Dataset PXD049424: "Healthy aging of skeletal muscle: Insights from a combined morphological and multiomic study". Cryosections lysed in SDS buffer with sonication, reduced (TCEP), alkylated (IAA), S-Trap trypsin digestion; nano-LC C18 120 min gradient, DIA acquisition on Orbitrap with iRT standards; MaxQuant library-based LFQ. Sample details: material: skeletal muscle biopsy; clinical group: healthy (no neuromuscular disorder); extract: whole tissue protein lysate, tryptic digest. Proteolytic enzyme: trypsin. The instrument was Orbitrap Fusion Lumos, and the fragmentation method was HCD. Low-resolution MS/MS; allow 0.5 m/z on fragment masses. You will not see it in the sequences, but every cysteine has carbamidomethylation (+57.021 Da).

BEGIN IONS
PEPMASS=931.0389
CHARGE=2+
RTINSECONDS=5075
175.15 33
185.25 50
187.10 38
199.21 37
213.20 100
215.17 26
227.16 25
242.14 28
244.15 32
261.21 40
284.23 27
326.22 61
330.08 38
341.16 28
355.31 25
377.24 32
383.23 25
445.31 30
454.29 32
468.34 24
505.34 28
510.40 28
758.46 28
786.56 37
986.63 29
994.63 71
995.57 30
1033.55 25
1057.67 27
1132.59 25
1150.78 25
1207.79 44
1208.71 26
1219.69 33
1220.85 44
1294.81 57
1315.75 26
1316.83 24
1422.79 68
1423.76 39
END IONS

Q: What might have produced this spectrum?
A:
1) VLILGASGGVGTFAIQVMK, 99%

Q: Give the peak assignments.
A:
185.25	a2
213.20	b2
261.21	y2-NH3
326.22	b3
377.24	y3
468.34	a5
505.34	y4
994.63	y9
995.57	y9 isotope
1132.59	y11-H2O
1150.78	y11
1207.79	y12
1208.71	y12 isotope
1294.81	y13
1422.79	y15
1423.76	y15 isotope

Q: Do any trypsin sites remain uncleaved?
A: No, none.

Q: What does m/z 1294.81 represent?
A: The peak at m/z 1294.81 is assigned to y13, which represents the last 13 residues (SGGVGTFAIQVMK), charge 1+.

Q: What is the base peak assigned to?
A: m/z 213.20 corresponds to b2, i.e. the first 2 residues (VL), charge 1+.

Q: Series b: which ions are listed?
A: b2 and b3.